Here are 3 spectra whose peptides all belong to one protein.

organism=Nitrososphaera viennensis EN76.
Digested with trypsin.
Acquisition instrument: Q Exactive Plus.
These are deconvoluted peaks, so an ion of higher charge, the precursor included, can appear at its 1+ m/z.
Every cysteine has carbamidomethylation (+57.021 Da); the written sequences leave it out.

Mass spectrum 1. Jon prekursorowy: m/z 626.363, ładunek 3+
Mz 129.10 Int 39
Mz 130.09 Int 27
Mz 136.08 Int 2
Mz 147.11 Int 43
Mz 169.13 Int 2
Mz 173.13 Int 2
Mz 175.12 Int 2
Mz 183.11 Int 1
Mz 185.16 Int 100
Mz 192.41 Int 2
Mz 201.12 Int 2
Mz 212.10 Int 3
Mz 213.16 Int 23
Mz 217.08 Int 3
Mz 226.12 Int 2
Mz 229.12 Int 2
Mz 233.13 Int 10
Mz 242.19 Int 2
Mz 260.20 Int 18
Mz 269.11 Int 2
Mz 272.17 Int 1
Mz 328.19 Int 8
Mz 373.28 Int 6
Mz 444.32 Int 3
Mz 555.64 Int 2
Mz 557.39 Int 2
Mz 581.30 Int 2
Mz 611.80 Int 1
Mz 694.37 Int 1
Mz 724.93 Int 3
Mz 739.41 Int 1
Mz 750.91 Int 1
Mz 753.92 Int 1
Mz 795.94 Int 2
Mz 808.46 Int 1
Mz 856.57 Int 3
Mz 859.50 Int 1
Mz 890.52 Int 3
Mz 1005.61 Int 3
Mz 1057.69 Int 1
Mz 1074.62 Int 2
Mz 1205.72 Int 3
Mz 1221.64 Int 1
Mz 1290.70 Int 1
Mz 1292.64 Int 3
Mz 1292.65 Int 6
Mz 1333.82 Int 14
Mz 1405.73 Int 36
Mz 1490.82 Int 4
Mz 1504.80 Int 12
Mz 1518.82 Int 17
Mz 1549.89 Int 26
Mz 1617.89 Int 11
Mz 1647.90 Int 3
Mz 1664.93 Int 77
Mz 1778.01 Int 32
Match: VLDTDKTVYRELALIK, very high
Assignments: 129.10 (y1-H2O), 130.09 (y1-NH3), 136.08 (Y immonium), 147.11 (y1), 173.13 (internal TV-CO), 183.11 (internal TV-H2O), 185.16 (a2), 201.12 (internal TV), 213.16 (b2), 217.08 (internal DT), 229.12 (internal LD), 242.19 (y2-H2O), 260.20 (y2), 328.19 (b3), 373.28 (y3), 444.32 (y4), 555.64 (y14+++), 724.93 (y12++), 1005.61 (y8), 1205.72 (y10), 1333.82 (y11), 1504.80 (b13), 1549.89 (y13), 1617.89 (b14), 1647.90 (y14-NH3), 1664.93 (y14), 1778.01 (y15)

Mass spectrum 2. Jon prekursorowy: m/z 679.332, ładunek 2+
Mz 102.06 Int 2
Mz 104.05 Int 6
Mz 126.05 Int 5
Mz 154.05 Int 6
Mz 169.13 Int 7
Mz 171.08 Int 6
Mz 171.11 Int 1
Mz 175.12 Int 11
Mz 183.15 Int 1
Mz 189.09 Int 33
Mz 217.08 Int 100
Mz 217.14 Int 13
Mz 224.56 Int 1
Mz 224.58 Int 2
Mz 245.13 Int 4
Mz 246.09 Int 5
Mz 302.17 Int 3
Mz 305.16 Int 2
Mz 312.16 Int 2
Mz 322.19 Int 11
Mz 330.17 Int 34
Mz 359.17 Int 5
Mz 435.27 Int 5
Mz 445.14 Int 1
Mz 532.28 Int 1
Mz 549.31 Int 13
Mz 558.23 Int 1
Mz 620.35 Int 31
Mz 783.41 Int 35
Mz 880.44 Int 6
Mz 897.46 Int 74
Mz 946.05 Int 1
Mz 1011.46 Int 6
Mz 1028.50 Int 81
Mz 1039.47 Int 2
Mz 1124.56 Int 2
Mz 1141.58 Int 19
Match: SEIMNYANIFR, very high
Assignments: 102.06 (E immonium), 104.05 (M immonium), 175.12 (y1), 189.09 (a2), 217.08 (b2), 217.14 (internal IM-CO), 245.13 (internal IM), 246.09 (internal MN), 302.17 (a3), 305.16 (y2-NH3), 312.16 (b3-H2O), 322.19 (y2), 330.17 (b3), 359.17 (internal IMN), 435.27 (y3), 532.28 (y4-NH3), 549.31 (y4), 558.23 (b5-NH3), 620.35 (y5), 783.41 (y6), 880.44 (y7-NH3), 897.46 (y7), 1011.46 (y8-NH3), 1028.50 (y8), 1124.56 (y9-NH3), 1141.58 (y9)

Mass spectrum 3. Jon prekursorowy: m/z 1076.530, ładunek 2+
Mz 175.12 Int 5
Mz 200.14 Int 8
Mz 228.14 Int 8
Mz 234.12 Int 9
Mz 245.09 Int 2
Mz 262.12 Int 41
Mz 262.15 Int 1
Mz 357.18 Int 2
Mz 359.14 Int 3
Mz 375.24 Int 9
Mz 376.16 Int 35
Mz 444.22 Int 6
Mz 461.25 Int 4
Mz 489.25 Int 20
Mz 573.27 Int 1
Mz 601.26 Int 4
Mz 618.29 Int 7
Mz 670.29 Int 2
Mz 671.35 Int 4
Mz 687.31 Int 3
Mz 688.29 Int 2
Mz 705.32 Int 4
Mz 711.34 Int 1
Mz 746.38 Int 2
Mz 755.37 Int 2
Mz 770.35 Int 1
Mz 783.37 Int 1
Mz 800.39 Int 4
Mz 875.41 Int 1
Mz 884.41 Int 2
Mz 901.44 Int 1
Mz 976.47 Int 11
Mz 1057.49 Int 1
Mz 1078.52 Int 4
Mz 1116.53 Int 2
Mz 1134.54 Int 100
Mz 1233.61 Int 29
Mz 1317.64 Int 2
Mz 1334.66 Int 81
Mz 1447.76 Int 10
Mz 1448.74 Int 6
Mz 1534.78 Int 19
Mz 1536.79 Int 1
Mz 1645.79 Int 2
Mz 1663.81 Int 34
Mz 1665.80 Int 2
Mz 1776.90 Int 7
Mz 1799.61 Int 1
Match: NFNIESITVGTTEQQDLSR, very high
Assignments: 175.12 (y1), 200.14 (internal NI-CO), 228.14 (internal NI), 234.12 (a2), 245.09 (b2-NH3), 262.12 (b2), 357.18 (internal NIE), 359.14 (b3-NH3), 375.24 (y3), 376.16 (b3), 461.25 (a4), 489.25 (b4), 601.26 (b5-NH3), 687.31 (b6-H2O), 688.29 (b6-NH3), 705.32 (b6), 746.38 (y6), 800.39 (b7-H2O), 901.44 (b8-H2O), 976.47 (y8), 1116.53 (y10-H2O), 1134.54 (y10), 1233.61 (y11), 1317.64 (y12-NH3), 1334.66 (y12), 1534.78 (y14), 1663.81 (y15), 1776.90 (y16)

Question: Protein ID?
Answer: Acetolactate synthase small subunit (ilvH, A0A060HPD7).

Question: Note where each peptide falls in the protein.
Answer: NFNIESITVGTTEQQDLSR (31-49), VLDTDKTVYRELALIK (79-94), SEIMNYANIFR (104-114).

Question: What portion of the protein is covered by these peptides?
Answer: 28% of the protein: 46 of 165 residues.